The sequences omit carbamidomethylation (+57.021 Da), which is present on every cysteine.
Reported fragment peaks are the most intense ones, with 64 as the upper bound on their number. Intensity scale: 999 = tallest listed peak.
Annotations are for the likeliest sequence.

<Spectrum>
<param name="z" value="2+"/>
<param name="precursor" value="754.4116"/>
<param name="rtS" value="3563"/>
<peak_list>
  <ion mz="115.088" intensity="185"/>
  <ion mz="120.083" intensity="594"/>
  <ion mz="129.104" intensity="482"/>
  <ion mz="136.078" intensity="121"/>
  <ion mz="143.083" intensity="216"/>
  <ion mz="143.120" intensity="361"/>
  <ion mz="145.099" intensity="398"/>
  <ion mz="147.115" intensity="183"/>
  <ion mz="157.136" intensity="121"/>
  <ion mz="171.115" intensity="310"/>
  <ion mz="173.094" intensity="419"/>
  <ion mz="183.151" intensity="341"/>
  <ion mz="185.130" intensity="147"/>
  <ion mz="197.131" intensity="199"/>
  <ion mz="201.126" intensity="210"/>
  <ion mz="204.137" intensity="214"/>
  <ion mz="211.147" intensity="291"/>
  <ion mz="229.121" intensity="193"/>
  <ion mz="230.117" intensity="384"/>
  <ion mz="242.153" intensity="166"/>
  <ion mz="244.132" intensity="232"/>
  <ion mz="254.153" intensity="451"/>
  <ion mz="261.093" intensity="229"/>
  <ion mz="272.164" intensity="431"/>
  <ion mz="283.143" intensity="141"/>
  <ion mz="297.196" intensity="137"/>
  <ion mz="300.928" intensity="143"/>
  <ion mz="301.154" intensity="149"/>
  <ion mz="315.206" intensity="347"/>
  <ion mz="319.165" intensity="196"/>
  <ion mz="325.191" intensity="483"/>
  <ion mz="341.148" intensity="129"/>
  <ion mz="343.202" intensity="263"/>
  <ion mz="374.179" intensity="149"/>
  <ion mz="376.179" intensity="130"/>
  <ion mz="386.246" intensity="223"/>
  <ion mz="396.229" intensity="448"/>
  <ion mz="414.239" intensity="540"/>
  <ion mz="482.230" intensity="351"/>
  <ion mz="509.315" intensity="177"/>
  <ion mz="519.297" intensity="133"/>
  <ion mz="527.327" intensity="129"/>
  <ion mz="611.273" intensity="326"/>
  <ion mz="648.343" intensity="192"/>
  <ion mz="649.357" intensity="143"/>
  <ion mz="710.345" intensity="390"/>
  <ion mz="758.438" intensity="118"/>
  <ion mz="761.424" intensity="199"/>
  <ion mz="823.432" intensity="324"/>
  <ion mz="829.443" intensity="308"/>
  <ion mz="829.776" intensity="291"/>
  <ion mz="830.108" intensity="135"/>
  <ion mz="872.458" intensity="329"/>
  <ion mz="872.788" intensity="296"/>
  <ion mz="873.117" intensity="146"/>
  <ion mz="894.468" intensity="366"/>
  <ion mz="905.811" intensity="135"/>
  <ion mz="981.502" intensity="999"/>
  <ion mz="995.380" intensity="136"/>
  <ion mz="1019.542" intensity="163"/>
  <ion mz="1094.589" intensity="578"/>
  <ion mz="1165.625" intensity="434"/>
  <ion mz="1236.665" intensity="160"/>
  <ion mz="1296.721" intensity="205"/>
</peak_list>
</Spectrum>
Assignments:
147.12 y1
204.14 y2
319.17 y3
482.23 y4
611.27 y5
710.35 y6
823.43 y7
894.47 y8
981.50 y9
1094.59 y10
1165.63 y11
1236.67 y12
171.12 b2
272.16 b3
343.20 b4
414.24 b5
527.33 b6
129.10 y1-H2O
301.15 y3-H2O
254.15 b3-H2O
325.19 b4-H2O
396.23 b5-H2O
509.32 b6-H2O
143.12 a2
315.21 a4
386.25 a5
115.09 internal-AA-CO
143.08 internal-AA
145.10 internal-TA-CO
157.14 internal-AI-CO
173.09 internal-TA
185.13 internal-AI
201.13 internal-IS
229.12 internal-VE
244.13 internal-TAA
136.08 imm Y
Top candidate: GLTAAISAIVEYDGK [99%]
Calculated mass: 1506.7930 Da
Error: +10.4 ppm

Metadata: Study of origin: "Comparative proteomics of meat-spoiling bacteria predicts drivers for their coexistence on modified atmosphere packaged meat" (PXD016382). Experimental condition: material: bacterial cells; medium: meat simulation medium; time: exponential growth phase. For digestion, trypsin was used. Spectra were recorded on Q Exactive HF-X using HCD fragmentation.